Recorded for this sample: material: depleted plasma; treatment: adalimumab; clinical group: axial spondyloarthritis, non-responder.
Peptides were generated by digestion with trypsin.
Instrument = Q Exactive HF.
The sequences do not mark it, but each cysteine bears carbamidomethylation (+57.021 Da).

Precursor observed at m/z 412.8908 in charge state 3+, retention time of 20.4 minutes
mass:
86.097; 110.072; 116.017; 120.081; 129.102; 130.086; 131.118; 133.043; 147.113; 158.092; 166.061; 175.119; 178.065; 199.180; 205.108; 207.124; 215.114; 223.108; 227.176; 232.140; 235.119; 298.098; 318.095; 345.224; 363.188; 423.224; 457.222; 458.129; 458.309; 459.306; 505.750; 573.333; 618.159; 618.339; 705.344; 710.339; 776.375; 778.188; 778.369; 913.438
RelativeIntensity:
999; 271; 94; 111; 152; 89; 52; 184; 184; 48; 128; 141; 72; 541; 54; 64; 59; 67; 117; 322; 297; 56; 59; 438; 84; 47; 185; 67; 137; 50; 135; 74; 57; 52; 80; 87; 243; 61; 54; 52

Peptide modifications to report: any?
Reportable modification: yes; deamidation on Q10.

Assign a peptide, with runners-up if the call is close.
LLPHANEVSQ(deam)K
P(correct): 95%
Other candidates: none found

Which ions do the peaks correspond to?
147.113 [y1], 363.188 [y3], 705.344 [y6], 776.375 [y7], 913.438 [y8], 457.222 [y8^2+], 505.750 [y9^2+], 227.176 [b2], 129.102 [y1-H2O], 130.086 [y1-NH3], 199.180 [a2], 207.124 [int(PH-CO)], 235.119 [int(PH)], 86.097 [imm. L/I], 110.072 [imm. H]

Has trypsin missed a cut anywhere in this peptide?
The peptide contains none.

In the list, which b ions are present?
b2.

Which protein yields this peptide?
Apolipoprotein A-IV (APOA4, P06727), residues 113 to 123.